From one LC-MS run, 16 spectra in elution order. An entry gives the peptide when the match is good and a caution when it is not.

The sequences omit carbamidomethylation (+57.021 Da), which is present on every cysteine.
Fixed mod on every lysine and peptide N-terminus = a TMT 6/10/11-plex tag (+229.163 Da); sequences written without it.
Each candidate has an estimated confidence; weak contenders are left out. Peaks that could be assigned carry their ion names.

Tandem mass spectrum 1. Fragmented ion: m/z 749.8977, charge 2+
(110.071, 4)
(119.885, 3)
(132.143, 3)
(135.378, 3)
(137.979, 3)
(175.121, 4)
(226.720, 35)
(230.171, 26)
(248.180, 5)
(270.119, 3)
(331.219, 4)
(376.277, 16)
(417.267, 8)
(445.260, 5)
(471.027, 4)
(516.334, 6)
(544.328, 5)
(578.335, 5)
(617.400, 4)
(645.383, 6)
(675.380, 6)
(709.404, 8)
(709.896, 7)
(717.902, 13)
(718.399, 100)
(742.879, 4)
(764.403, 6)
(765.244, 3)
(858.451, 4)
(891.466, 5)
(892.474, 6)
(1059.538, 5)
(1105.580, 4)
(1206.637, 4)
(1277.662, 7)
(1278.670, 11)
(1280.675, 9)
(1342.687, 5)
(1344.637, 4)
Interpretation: unknown

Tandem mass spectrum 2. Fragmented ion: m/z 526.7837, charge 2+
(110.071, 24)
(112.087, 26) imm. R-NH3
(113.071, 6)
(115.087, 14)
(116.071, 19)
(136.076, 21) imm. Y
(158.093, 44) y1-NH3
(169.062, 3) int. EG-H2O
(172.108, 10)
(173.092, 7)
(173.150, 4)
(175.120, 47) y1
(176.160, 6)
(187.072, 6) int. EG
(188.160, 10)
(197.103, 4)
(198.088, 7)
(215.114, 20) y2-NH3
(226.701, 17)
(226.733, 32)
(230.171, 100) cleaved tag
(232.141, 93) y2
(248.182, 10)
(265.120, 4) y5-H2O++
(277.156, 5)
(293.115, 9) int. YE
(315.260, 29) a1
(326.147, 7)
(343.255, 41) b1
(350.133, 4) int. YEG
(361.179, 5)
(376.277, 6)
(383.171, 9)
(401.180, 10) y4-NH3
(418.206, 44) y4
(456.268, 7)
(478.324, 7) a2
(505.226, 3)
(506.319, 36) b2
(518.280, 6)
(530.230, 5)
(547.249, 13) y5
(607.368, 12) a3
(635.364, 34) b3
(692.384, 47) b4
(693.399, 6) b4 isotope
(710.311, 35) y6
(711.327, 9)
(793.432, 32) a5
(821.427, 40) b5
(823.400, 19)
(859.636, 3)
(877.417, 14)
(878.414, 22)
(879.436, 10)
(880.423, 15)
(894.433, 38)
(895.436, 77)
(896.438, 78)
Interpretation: LYEGEGR
How sure: very likely, 90%

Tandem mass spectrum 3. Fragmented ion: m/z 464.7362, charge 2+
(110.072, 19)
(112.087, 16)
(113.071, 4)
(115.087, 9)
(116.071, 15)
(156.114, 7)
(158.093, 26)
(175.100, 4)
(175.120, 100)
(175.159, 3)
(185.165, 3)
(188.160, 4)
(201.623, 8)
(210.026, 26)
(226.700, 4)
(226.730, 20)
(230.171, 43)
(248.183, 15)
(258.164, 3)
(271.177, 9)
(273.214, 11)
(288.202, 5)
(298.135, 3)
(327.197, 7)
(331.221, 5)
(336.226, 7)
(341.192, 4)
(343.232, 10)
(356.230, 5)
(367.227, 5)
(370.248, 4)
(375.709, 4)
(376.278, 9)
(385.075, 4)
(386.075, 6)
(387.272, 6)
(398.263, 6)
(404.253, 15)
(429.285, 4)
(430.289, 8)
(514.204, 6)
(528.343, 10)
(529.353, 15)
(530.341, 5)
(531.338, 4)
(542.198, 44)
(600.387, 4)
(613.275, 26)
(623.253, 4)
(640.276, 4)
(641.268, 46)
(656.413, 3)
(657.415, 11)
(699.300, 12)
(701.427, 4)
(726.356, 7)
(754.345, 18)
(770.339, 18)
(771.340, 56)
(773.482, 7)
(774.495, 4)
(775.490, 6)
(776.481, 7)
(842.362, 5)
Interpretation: none found

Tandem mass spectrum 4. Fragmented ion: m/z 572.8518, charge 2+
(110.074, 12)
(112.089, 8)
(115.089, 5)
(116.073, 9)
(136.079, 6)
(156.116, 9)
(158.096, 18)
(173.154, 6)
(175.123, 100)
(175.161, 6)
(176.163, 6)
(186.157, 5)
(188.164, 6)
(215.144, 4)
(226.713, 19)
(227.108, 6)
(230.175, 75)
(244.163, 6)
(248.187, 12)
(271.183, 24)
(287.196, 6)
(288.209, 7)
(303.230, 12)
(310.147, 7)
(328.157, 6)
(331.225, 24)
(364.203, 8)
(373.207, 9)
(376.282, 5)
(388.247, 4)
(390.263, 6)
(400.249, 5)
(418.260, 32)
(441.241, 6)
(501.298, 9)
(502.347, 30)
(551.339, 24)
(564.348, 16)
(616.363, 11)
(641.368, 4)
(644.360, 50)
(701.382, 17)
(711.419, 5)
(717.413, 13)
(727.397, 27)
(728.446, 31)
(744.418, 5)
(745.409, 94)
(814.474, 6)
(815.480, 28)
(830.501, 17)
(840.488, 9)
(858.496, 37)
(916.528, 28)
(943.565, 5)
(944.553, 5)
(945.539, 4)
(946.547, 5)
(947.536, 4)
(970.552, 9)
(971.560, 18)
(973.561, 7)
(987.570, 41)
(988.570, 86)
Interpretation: no reliable match

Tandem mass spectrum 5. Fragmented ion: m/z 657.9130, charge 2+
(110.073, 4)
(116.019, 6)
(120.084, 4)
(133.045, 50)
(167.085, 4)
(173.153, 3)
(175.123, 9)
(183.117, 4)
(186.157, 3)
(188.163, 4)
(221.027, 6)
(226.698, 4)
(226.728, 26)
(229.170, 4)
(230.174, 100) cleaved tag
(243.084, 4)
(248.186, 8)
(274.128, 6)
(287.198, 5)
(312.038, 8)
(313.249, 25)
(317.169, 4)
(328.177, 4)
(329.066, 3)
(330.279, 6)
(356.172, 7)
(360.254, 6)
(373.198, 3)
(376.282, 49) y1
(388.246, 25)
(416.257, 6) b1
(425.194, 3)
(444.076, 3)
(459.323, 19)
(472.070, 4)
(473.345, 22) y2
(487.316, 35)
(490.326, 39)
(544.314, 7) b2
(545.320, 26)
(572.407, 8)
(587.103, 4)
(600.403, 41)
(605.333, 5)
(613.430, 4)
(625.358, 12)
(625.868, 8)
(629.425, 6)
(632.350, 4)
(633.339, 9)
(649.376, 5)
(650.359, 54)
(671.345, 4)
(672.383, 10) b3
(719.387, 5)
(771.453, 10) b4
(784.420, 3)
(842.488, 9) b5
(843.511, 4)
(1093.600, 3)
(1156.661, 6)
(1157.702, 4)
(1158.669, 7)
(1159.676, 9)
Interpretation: WQQVAPK
How sure: very likely, 90%

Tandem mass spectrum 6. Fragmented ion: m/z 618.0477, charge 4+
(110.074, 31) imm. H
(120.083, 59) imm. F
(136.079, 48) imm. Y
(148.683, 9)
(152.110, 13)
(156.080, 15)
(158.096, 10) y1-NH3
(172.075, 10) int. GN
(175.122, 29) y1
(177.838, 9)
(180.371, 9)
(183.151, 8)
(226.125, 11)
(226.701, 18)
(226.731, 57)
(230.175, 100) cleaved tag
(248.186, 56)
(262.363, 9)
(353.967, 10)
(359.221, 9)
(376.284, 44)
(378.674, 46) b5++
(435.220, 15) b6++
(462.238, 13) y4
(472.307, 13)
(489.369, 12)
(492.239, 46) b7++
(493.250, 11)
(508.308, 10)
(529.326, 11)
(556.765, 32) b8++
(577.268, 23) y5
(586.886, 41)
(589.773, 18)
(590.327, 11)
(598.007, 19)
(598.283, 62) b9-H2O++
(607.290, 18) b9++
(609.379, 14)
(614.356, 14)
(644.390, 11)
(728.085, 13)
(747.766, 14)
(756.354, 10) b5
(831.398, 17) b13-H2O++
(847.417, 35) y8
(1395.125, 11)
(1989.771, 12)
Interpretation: GCHGDLNETYFVGNVDEASR
How sure: very likely, 90%

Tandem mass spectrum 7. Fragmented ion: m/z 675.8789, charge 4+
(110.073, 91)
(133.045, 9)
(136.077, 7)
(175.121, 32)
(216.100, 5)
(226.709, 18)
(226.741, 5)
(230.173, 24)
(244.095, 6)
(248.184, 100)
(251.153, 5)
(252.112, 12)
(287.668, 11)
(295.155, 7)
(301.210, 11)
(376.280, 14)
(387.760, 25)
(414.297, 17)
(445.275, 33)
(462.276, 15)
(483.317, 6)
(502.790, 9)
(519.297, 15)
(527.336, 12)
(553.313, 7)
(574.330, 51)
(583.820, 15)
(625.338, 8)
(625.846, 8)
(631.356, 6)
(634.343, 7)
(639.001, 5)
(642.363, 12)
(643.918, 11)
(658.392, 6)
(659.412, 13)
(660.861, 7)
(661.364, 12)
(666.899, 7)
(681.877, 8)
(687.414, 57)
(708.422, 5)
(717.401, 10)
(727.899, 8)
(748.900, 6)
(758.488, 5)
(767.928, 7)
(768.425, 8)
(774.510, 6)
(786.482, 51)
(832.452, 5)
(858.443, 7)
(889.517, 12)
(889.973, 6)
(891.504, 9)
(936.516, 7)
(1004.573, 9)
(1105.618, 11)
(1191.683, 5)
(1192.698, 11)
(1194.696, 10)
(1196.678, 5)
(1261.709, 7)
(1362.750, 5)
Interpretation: no reliable match

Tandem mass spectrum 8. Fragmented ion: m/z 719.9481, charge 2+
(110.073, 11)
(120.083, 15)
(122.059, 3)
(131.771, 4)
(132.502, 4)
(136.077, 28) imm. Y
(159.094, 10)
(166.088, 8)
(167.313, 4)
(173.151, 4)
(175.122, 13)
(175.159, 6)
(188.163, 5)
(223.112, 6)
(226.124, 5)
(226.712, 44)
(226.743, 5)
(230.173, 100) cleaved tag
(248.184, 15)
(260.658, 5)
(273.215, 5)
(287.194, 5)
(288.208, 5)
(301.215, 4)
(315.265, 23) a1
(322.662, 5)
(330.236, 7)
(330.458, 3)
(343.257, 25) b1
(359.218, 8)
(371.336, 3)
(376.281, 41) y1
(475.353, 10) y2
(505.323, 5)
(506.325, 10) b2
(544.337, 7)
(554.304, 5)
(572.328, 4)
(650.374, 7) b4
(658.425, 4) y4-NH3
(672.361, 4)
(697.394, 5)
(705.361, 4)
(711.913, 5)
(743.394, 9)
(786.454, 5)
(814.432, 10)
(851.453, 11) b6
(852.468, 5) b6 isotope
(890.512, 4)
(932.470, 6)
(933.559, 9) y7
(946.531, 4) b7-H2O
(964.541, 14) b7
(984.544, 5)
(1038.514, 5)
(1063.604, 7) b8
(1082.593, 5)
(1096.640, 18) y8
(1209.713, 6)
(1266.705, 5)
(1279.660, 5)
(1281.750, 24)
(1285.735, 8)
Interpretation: IYGSNSLVK
How sure: very likely, 90%

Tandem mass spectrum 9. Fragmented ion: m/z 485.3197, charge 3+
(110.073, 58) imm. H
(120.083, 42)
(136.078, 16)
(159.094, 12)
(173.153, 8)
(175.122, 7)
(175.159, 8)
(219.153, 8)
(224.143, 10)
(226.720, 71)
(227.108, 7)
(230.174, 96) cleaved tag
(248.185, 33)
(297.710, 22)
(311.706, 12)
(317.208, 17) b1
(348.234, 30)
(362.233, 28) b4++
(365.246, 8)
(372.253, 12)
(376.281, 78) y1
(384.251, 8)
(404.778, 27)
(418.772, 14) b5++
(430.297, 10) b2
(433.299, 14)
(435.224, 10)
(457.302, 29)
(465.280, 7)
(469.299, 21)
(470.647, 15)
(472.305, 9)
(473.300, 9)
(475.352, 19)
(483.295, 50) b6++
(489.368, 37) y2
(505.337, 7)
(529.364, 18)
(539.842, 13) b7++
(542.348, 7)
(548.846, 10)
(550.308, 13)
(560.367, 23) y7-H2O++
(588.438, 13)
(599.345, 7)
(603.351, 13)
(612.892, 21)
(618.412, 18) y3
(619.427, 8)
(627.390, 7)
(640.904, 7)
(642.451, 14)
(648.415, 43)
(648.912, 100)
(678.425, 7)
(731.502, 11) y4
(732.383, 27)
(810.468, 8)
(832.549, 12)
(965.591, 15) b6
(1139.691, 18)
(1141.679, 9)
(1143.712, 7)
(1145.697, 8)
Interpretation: SIRHLELK
How sure: very likely, 90%

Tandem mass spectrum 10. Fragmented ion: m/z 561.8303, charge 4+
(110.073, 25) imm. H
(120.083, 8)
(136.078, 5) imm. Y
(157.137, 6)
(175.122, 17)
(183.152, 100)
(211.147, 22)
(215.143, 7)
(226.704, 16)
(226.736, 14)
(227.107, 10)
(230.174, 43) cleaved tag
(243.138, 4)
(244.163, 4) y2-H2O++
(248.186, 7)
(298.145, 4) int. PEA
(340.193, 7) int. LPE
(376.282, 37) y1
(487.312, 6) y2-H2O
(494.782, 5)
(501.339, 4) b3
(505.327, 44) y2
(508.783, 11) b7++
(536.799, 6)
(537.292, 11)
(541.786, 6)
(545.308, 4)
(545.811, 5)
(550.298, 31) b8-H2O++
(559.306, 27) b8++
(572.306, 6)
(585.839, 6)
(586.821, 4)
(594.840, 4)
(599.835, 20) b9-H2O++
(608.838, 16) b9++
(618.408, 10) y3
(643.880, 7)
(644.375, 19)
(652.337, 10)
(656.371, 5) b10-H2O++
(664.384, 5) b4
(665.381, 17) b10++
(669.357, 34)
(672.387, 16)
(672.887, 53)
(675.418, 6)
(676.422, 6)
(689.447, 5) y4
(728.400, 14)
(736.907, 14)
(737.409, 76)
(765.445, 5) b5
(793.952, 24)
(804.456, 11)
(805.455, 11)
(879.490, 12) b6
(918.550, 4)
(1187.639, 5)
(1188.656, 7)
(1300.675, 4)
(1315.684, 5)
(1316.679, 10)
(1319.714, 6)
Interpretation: TVAYTNHTVLPEALEK
How sure: near certain, 99%

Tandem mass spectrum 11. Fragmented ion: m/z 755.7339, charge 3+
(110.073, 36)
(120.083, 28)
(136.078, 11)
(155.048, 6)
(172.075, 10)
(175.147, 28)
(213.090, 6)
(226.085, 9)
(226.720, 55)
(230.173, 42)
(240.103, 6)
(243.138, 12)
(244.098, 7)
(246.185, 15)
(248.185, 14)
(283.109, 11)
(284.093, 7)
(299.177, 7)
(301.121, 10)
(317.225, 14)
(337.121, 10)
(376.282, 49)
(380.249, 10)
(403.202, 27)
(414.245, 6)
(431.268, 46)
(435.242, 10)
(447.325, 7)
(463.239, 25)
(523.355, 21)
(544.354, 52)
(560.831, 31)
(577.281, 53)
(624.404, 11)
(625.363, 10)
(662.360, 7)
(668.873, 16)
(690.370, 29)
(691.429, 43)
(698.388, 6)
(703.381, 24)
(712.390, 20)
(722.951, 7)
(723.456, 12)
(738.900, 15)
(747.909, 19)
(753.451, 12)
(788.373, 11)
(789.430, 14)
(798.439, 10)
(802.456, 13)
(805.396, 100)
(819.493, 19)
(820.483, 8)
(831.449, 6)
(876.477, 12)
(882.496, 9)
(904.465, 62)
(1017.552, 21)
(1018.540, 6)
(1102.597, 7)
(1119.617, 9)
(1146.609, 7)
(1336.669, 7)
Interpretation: no reliable match

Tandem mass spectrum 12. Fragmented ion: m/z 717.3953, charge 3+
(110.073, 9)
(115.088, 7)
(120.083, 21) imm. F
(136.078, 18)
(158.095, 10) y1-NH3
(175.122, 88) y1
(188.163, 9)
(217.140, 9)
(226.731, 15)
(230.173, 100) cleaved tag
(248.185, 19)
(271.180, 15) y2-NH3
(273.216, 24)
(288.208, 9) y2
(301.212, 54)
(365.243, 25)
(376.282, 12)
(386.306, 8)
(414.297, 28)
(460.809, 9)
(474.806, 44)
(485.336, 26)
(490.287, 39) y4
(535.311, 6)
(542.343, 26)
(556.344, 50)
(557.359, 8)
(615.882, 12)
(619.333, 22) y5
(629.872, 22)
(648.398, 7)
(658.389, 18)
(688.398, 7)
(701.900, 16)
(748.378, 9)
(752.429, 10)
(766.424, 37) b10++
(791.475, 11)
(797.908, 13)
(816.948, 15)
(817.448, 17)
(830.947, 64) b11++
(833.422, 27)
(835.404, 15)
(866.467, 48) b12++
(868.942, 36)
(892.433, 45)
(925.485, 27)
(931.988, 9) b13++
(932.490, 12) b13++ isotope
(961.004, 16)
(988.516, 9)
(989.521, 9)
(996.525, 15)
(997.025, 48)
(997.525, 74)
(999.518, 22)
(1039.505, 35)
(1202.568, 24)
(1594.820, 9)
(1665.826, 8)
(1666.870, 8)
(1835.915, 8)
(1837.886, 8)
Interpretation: LFEVWRTNQQEAMLR
How sure: very likely, 85%
Competing matches: none of these (long shot, 15%)

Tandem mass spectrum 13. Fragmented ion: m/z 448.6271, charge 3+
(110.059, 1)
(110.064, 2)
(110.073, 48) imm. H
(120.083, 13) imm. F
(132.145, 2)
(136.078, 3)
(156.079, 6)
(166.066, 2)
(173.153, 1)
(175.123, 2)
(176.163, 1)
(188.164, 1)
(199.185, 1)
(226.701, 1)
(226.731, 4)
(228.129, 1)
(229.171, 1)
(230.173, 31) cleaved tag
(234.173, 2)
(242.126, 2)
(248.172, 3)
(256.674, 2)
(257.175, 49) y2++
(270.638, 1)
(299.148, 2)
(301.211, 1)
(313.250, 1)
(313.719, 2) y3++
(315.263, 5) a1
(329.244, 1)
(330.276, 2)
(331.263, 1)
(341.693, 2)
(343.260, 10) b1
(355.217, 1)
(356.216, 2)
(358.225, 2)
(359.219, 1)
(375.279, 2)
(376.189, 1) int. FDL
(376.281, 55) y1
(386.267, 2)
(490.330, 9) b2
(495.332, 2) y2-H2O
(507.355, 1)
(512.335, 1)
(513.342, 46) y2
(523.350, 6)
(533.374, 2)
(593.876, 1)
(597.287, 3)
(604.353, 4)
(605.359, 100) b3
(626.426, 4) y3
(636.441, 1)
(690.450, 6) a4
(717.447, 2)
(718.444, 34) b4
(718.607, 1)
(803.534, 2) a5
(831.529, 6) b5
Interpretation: LFDLIHK
How sure: very likely, 85%
Competing matches: none of these (long shot, 15%)

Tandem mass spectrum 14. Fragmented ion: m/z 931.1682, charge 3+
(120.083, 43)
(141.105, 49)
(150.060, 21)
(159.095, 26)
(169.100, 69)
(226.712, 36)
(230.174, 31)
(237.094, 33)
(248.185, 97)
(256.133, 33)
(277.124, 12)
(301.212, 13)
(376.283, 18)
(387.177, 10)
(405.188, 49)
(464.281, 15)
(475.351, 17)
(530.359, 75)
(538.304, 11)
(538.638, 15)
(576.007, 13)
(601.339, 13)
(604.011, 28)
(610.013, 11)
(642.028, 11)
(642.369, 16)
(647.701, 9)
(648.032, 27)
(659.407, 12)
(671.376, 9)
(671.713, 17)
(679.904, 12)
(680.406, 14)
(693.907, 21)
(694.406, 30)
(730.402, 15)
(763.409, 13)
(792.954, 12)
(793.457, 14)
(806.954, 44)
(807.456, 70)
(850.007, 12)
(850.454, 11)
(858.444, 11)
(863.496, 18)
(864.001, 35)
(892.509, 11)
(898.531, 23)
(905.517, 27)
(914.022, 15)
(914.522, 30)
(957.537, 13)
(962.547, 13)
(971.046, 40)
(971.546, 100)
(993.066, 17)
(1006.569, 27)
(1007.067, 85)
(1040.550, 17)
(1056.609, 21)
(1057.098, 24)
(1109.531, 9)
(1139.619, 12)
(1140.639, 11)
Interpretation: not identified

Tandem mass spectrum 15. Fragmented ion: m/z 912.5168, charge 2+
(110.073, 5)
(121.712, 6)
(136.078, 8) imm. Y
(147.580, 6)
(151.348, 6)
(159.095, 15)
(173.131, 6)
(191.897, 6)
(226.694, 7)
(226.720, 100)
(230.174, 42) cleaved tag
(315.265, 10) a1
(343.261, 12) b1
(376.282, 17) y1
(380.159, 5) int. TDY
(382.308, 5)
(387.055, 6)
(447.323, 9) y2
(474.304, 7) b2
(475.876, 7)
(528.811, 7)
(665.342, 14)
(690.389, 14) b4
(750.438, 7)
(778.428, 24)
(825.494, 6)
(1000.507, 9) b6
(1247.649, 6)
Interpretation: IMTDYFTYLAK
How sure: very likely, 95%

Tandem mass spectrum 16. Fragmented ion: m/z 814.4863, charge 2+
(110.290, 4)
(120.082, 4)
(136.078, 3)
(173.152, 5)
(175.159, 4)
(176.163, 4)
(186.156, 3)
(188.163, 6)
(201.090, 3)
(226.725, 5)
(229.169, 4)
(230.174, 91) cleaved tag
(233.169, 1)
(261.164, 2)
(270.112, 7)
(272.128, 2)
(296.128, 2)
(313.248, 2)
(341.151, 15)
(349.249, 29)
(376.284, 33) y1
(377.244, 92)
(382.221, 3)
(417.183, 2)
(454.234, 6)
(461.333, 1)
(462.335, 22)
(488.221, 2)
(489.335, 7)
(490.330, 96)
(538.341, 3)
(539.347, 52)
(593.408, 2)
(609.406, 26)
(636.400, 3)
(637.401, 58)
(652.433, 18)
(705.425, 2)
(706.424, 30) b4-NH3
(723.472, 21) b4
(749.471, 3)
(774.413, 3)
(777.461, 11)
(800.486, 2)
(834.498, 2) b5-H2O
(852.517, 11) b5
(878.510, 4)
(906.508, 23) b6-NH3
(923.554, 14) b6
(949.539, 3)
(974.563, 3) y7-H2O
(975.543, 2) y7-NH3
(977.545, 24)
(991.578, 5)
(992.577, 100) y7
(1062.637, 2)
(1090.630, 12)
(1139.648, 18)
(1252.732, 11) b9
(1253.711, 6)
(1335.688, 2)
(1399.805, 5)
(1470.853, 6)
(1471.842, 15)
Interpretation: LRHSEASLEK
How sure: likely, 70%
Competing matches: none of these (long shot, 30%)

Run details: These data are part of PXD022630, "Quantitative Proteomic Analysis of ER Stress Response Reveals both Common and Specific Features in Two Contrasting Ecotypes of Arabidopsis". The sample material stems from Arabidopsis thaliana. Recorded for this sample: material: whole seedlings. Digestion was done with trypsin. Setup: Q Exactive, HCD.